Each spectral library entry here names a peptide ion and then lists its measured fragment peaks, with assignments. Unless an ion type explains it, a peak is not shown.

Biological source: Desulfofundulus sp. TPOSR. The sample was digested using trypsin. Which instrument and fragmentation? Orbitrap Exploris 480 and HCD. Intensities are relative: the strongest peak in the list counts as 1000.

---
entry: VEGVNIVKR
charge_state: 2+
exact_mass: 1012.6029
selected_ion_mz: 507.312
mass_to_charge: [102.055, 129.103, 129.115, 157.098, 159.077, 175.120, 187.073, 201.124, 229.119, 286.142, 303.216, 315.212, 357.216, 364.746, 385.212, 393.255, 402.284, 448.770, 457.776, 498.801, 515.368, 612.383, 629.410, 728.484, 768.478, 785.503, 896.537, 914.547]
abundance: [71, 311, 15, 28, 36, 161, 44, 455, 310, 211, 51, 32, 75, 30, 32, 315, 137, 182, 331, 50, 91, 40, 455, 68, 69, 1000, 31, 308]
assignment: ["immonium E", "internal-GV-CO", "immonium R", "internal-GV", "internal-EG-CO", "y1", "internal-EG", "a2", "b2", "b3", "y2", "y5++", "a4", "y6++", "b4", "y7++", "y3", "y8-H2O++", "y8++", "prec-NH3++", "y4", "y5-NH3", "y5", "y6", "y7-NH3", "y7", "y8-H2O", "y8"]
P(correct): 99%

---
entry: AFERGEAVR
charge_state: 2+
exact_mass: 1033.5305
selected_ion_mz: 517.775
mass_to_charge: [112.087, 120.081, 158.094, 175.120, 191.118, 219.114, 257.162, 274.189, 277.119, 344.198, 345.224, 473.738, 490.245, 504.260, 508.766, 509.262, 531.291, 662.326, 670.367, 690.323, 761.357, 799.410, 832.438, 860.437, 946.479]
abundance: [75, 308, 190, 1000, 528, 207, 96, 67, 77, 455, 319, 186, 162, 113, 246, 425, 486, 124, 261, 367, 698, 509, 397, 522, 91]
assignment: ["immonium R-NH3", "immonium F", "y1-NH3", "y1", "a2", "b2", "y2-NH3", "y2", "internal-FE", "y6++", "y3", "y8-NH3++", "internal-FERG", "b4", "prec-H2O++", "prec-NH3++", "y5", "a6", "y6-NH3", "b6", "b7", "y7-NH3", "a8", "b8", "y8-NH3"]
P(correct): 99%